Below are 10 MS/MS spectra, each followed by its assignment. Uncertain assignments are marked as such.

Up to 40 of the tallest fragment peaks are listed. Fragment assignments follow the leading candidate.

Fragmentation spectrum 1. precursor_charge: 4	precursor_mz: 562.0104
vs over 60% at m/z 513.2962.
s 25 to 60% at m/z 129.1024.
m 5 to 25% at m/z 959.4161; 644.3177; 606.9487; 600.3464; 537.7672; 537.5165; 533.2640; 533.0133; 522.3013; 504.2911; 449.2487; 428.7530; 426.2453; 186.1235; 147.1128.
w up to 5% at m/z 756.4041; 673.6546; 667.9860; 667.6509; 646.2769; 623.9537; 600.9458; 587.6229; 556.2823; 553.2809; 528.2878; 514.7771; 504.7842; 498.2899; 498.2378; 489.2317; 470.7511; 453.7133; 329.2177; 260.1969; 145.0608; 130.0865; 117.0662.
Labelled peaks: -
Proposed sequence: unassigned
Precursor neutral mass: 2244.012 Da

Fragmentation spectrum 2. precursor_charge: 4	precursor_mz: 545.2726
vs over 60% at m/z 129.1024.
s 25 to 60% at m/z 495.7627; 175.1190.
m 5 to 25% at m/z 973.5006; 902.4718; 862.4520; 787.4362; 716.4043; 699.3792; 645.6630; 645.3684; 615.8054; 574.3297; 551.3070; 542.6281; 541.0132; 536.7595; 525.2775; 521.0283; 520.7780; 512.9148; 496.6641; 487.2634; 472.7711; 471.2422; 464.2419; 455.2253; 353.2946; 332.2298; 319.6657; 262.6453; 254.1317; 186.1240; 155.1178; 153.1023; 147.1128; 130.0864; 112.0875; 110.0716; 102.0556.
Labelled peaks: -
Proposed sequence: unidentified
Precursor neutral mass: 2177.061 Da

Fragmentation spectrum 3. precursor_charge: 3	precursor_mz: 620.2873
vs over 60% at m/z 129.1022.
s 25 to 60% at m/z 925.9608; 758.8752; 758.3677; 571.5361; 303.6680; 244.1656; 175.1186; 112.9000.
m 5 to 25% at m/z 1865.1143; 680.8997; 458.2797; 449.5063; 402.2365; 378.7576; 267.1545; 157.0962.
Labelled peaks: -
Proposed sequence: none found
Precursor neutral mass: 1857.840 Da

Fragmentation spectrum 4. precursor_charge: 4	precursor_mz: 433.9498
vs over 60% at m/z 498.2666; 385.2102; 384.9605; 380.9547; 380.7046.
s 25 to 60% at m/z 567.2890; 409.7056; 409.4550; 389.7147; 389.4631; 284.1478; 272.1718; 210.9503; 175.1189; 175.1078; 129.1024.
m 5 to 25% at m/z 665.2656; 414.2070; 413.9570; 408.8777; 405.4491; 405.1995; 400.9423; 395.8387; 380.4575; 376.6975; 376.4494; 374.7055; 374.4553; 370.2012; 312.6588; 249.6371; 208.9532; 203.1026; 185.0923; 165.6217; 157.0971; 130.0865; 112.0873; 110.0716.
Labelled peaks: -
Proposed sequence: no peptide assigned
Precursor neutral mass: 1731.770 Da

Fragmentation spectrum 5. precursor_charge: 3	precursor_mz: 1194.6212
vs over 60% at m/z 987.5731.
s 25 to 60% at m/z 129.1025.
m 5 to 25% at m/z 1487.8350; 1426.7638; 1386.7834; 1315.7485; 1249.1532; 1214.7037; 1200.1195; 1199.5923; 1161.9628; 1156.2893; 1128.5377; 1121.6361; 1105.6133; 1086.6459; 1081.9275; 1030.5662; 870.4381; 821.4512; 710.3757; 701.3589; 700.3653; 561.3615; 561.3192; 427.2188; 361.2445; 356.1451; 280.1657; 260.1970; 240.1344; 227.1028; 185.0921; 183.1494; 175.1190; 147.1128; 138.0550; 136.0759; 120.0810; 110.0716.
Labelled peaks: -
Proposed sequence: none found
Precursor neutral mass: 3580.842 Da

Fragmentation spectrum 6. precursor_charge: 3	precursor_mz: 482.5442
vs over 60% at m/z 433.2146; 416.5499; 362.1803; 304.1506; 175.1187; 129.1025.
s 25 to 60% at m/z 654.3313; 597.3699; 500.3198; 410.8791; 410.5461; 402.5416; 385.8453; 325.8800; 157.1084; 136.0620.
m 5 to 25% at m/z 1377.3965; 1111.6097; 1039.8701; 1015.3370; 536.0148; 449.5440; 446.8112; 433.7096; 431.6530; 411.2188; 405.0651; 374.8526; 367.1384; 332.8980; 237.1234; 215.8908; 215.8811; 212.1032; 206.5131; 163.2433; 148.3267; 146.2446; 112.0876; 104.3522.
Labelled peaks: -
Proposed sequence: not identified
Precursor neutral mass: 1444.611 Da

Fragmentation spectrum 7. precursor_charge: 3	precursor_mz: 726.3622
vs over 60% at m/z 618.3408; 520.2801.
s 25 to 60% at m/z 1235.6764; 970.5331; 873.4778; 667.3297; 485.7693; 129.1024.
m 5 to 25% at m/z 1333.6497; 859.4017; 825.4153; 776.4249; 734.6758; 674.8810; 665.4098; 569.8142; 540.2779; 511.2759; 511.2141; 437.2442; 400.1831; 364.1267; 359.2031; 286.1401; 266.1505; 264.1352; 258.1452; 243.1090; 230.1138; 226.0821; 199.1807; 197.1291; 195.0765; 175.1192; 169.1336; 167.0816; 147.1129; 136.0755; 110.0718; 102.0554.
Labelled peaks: -
Proposed sequence: no confident match
Precursor neutral mass: 2176.065 Da

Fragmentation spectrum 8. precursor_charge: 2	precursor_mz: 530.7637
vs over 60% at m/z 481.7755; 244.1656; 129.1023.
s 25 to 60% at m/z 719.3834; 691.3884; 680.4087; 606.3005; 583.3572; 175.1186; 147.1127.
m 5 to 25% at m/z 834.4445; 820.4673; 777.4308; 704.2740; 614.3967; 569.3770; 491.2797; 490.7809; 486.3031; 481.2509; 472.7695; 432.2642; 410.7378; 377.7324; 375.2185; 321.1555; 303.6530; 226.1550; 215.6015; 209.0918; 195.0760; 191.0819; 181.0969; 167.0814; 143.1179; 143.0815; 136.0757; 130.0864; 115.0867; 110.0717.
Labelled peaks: -
Proposed sequence: no reliable match
Precursor neutral mass: 1059.513 Da

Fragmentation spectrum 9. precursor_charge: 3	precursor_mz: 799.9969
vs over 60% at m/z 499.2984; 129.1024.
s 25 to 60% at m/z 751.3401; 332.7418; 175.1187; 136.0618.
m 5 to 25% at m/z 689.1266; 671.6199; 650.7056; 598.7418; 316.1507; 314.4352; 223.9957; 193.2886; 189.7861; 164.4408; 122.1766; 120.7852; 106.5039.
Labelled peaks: -
Proposed sequence: no reliable match
Precursor neutral mass: 2396.969 Da

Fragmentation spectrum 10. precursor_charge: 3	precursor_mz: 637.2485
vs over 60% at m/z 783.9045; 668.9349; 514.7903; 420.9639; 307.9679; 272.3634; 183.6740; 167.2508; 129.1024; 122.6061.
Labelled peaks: -
Proposed sequence: no confident match
Precursor neutral mass: 1908.724 Da

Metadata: The biological material was derived from Homo sapiens. Instrument = Q Exactive HF.